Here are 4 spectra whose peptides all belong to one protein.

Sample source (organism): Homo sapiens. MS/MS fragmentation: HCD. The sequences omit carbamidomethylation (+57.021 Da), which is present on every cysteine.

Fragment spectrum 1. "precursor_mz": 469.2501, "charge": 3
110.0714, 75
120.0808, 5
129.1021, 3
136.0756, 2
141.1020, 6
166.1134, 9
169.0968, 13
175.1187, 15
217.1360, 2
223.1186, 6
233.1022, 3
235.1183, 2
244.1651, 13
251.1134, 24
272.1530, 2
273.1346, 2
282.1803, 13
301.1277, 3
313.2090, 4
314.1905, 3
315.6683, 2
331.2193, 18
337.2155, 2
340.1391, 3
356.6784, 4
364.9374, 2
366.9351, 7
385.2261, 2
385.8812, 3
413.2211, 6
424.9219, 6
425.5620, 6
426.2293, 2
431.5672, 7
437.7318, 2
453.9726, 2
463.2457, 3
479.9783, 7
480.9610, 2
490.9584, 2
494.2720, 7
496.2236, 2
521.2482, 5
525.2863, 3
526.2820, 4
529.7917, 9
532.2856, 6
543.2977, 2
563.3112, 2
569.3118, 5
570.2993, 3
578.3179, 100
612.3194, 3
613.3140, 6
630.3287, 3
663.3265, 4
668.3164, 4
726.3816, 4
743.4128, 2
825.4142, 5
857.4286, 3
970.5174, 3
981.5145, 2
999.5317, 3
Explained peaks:
| m/z | ion |
|---|---|
| 175.12 | y1 |
| 331.22 | y2 |
| 166.11 | y2^2+ |
| 543.30 | y4 |
| 272.15 | y4^2+ |
| 630.33 | y5 |
| 315.67 | y5^2+ |
| 743.41 | y6 |
| 437.73 | y7^2+ |
| 494.27 | y8^2+ |
| 529.79 | y9^2+ |
| 578.32 | y10^2+ |
| 385.88 | y10^3+ |
| 431.57 | y11^3+ |
| 251.11 | b2 |
| 532.29 | b5 |
| 663.33 | b6 |
| 313.21 | y2-H2O |
| 314.19 | y2-NH3 |
| 525.29 | y4-H2O |
| 612.32 | y5-H2O |
| 726.38 | y6-NH3 |
| 857.43 | y7-NH3 |
| 970.52 | y8-NH3 |
| 569.31 | y10-H2O^2+ |
| 233.10 | b2-H2O |
| 223.12 | a2 |
| 463.25 | prec-H2O^3+ |
| 141.10 | internal-PA-CO |
| 169.10 | internal-PA |
| 235.12 | internal-HP |
| 282.18 | internal-PAL |
| 413.22 | internal-PALM |
| 110.07 | imm(H) |
Putative peptide: [+42.0106]-AHPALMLSPDRR, almost certain, 99%

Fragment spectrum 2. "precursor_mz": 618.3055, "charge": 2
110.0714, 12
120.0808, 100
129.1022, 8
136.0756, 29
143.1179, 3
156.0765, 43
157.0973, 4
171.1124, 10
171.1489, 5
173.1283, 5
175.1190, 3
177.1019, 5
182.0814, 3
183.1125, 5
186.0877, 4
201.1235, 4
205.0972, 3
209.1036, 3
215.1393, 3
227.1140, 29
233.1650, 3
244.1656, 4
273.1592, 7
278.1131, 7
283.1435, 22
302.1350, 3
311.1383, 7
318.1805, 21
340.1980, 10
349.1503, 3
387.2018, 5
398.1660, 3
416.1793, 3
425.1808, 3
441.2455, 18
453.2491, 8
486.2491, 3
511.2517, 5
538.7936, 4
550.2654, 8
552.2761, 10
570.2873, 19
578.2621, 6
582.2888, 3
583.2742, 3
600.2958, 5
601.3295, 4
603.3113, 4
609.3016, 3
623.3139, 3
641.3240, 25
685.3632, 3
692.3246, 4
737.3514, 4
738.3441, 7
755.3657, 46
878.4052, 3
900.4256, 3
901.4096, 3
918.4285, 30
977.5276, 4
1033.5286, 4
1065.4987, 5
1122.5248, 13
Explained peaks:
| m/z | ion |
|---|---|
| 156.08 | y1 |
| 227.11 | y2 |
| 340.20 | y3 |
| 441.25 | y4 |
| 570.29 | y5 |
| 641.32 | y6 |
| 755.37 | y7 |
| 918.43 | y8 |
| 1065.50 | y9 |
| 1122.52 | y10 |
| 171.11 | b2 |
| 318.18 | b3 |
| 209.10 | y2-H2O |
| 552.28 | y5-H2O |
| 623.31 | y6-H2O |
| 737.35 | y7-H2O |
| 738.34 | y7-NH3 |
| 900.43 | y8-H2O |
| 901.41 | y8-NH3 |
| 578.26 | b5-NH3 |
| 878.41 | b8-H2O |
| 143.12 | a2 |
| 609.30 | prec-H2O^2+ |
| 177.10 | internal-GF-CO |
| 186.09 | internal-NA |
| 205.10 | internal-GF |
| 215.14 | internal-TL |
| 278.11 | internal-YN |
| 283.14 | internal-FY-CO |
| 302.14 | internal-AET |
| 311.14 | internal-FY |
| 349.15 | internal-YNA |
| 416.18 | internal-NAET |
| 425.18 | internal-FYN |
| 110.07 | imm(H) |
| 120.08 | imm(F) |
| 136.08 | imm(Y) |
Putative peptide: LGFYNAETLAH, almost certain, 99%

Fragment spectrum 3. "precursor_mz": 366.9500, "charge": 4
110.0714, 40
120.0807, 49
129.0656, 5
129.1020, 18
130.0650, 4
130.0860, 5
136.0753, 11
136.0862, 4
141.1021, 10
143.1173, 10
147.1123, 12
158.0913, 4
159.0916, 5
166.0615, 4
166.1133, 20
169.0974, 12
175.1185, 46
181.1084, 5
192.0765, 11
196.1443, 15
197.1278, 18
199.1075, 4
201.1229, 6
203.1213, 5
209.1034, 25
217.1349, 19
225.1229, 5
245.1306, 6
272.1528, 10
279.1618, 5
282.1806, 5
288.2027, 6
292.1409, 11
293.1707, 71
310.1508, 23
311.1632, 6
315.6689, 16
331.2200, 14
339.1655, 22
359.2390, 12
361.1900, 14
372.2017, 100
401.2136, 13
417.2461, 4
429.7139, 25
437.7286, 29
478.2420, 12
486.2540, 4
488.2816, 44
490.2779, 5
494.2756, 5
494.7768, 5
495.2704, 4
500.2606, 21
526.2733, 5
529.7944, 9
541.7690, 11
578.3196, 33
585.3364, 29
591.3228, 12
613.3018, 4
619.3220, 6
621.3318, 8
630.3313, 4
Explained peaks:
| m/z | ion |
|---|---|
| 175.12 | y1 |
| 331.22 | y2 |
| 166.11 | y2^2+ |
| 272.15 | y4^2+ |
| 630.33 | y5 |
| 315.67 | y5^2+ |
| 437.73 | y7^2+ |
| 494.28 | y8^2+ |
| 529.79 | y9^2+ |
| 578.32 | y10^2+ |
| 310.15 | b3 |
| 478.24 | b5 |
| 591.32 | b6 |
| 158.09 | y1-NH3 |
| 526.27 | y4-NH3 |
| 613.30 | y5-NH3 |
| 292.14 | b3-H2O |
| 282.18 | internal-PAL |
| 110.07 | imm(H) |
| 494.78 | y8^2+ isotope |
Putative peptide: TAHPALMLSPDRR, almost certain, 99%

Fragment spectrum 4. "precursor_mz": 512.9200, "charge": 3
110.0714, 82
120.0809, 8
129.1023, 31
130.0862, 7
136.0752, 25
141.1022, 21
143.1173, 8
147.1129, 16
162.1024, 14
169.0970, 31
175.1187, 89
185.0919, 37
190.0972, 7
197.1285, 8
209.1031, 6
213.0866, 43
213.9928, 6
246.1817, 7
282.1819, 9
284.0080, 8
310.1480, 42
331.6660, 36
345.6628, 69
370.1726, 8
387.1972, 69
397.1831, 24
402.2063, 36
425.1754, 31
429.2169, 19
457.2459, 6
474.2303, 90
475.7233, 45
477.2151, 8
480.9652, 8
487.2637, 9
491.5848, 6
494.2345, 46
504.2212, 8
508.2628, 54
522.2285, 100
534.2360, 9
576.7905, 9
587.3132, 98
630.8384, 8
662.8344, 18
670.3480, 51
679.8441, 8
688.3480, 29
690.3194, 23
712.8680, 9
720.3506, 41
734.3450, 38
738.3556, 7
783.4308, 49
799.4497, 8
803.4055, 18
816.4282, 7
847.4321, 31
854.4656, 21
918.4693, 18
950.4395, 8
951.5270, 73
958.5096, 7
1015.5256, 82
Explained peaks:
| m/z | ion |
|---|---|
| 175.12 | y1 |
| 387.20 | y3 |
| 474.23 | y4 |
| 587.31 | y5 |
| 734.35 | y6 |
| 847.43 | y7 |
| 918.47 | y8 |
| 1015.53 | y9 |
| 508.26 | y9^2+ |
| 576.79 | y10^2+ |
| 662.83 | y12^2+ |
| 720.35 | y13^2+ |
| 213.09 | b2 |
| 522.23 | b5 |
| 310.15 | b6^2+ |
| 690.32 | b7 |
| 345.66 | b7^2+ |
| 803.41 | b8 |
| 402.21 | b8^2+ |
| 950.44 | b9 |
| 475.72 | b9^2+ |
| 370.17 | y3-NH3 |
| 670.35 | y6-CH4SO |
| 783.43 | y7-CH4SO |
| 854.47 | y8-CH4SO |
| 951.53 | y9-CH4SO |
| 630.84 | y12-CH4SO^2+ |
| 688.35 | y13-CH4SO^2+ |
| 504.22 | b5-H2O |
| 185.09 | a2 |
| 494.23 | a5 |
| 491.58 | prec-CH4SO^3+ |
| 141.10 | internal-PA-CO |
| 169.10 | internal-PA |
| 209.10 | internal-AH |
| 282.18 | internal-PAL |
| 425.18 | internal-DTAH |
| 429.22 | internal-PALM[+15.9949] |
| 110.07 | imm(H) |
Putative peptide: PDTAHPALM[+15.9949]LSPDR, almost certain, 99%

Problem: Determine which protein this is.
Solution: E3 ubiquitin-protein ligase TRIM41 (TRIM41, Q8WV44).

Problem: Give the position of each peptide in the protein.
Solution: PDTAHPALMLSPDR (437-450), TAHPALMLSPDRR (439-451), AHPALMLSPDRR (440-451), LGFYNAETLAH (590-600).

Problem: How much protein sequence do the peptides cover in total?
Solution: They cover 26 of 630 residues (4%).